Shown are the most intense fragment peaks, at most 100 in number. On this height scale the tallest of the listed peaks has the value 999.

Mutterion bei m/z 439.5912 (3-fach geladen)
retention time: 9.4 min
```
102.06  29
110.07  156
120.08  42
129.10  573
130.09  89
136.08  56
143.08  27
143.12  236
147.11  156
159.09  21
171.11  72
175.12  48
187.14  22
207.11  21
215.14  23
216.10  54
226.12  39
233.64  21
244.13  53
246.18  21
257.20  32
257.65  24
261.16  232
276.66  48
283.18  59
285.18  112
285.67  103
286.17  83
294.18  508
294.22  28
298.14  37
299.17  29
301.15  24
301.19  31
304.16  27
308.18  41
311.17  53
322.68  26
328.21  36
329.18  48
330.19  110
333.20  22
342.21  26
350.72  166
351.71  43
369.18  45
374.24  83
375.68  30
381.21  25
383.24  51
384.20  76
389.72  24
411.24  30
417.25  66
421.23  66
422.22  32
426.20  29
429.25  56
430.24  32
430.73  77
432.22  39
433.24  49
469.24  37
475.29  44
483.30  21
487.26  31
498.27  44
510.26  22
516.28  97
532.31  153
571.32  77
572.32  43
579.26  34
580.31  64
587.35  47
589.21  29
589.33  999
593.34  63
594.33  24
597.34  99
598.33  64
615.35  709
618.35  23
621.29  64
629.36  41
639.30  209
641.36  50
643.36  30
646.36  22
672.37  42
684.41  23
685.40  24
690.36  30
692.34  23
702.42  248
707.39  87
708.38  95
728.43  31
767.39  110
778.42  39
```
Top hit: KKGDSVIGGTINK (0.99)
Modified residues: none | Precursor mass error: +4.4 ppm | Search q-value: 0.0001 | Protein: Haloacid dehalogenase/epoxide hydrolase:ATPase, E1-E2 type:Heavy metal transport/detoxification protein (MMP1165, Q6LY28) | Position in protein: 272-284
Assigned peaks:
b2^2	129.10
y1-NH3	130.09
IG-CO internal	143.12
y1	147.11
IG internal	171.11
TI-CO internal	187.14
TI internal	215.14
GGT internal	216.10
y2-NH3	244.13
b2	257.20
y5-H2O^2	257.65
y2	261.16
y6-H2O^2	286.17
b6-H2O^2	299.17
KGD internal	301.15
b6^2	308.18
TIN-H2O internal	311.17
TIN internal	329.18
y7^2	351.71
y3	374.24
b4-H2O	411.24
b4	429.25
y4	475.29
b5-H2O	498.27
b5	516.28
y5	532.31
y6-H2O	571.32
y6	589.33
b6-H2O	597.34
b6	615.35
y7	702.42
b7	728.43

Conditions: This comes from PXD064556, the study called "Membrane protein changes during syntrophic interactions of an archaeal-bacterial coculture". The study's record names Nitratidesulfovibrio vulgaris str. Hildenborough and Methanococcus maripaludis S2. Recorded for this sample: treatment: monoculture; material: whole cells; medium: CCMA medium, anaerobic, 37 °C; time: stationary phase. The sample was digested using trypsin. Instrument: Orbitrap Exploris 480, HCD.